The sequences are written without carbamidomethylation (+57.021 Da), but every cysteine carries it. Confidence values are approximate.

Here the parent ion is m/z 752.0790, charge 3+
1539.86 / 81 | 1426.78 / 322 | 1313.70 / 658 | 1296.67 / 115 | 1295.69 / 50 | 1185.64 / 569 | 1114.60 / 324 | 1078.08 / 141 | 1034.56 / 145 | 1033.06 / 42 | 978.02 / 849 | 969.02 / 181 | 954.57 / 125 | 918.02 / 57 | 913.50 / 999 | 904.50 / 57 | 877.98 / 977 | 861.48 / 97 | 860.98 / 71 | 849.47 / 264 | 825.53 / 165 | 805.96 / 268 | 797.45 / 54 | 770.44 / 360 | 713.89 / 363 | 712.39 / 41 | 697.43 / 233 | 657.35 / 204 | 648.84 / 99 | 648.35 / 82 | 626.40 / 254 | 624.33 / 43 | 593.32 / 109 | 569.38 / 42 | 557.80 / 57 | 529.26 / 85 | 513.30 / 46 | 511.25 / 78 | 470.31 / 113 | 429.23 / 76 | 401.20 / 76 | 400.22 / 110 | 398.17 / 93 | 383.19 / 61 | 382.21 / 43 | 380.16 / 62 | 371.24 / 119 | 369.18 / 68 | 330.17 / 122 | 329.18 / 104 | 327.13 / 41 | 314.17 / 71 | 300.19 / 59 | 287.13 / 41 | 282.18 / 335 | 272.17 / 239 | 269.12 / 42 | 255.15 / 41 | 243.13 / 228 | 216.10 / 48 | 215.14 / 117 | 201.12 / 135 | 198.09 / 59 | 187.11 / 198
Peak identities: 913.50 = y18^2+, 877.98 = y17^2+, 978.02 = y19^2+, 1313.70 = y12, 1185.64 = y11, 713.89 = y13^2+, 770.44 = y14^2+, 282.18 = b3-18, 1114.60 = y10, 1426.78 = y13, 805.96 = y15^2+, 849.47 = y16^2+, 626.40 = y6, 272.17 = y2, 697.43 = y7, 243.13 = IE internal, 657.35 = y12^2+, 187.11 = b2, 969.02 = y19-18^2+, 825.53 = y8, 1034.56 = y20^2+, 1078.08 = y21^2+, 201.12 = SI internal, 954.57 = y9, 330.17 = SIE internal, 371.24 = y3, 215.14 = IE-28 internal, 1296.67 = y12-17, 470.31 = y4, 593.32 = y11^2+, 329.18 = EKA internal, 648.84 = y12-17^2+, 648.35 = y12-18^2+, 1539.86 = y14, 429.23 = b4, 401.20 = SIEA internal, 314.17 = IEA internal, 198.09 = AGS-18 internal, 300.19 = b3, 557.80 = y10^2+, 904.50 = y18-18^2+, 797.45 = y15-17^2+, 1295.69 = y12-18, 216.10 = AGS internal, 569.38 = y5, 255.15 = y2-17, 287.13 = AGSA internal
Potential peptides:
* VSIEAGSALIQACEKAGVVVPR (confidence 99%)
Modifications: only the fixed ones
Elemental formula: C97H168N28O31S
Precursor error: +0.0 ppm
Matched intensity: 91%
Cleavages seen: 20 of 21
From protein: NADH-ubiquinone oxidoreductase 78 kDa subunit, mitochondrial (CTHT_0005960, G0RYA1)
Location: 50-71
Taxon: Chaetomium thermophilum
Observed mass: 2253.215 Da
Order not fixed by the main ion series: P21-R22

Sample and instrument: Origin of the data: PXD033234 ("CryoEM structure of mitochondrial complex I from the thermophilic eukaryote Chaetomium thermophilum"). Source organism: Thermochaetoides thermophila. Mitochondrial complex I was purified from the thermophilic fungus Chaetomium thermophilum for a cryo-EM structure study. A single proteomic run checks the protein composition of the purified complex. Sample conditions: material: purified mitochondrial complex I. Proteolytic enzyme: trypsin. Instrument: Orbitrap Fusion Lumos, HCD.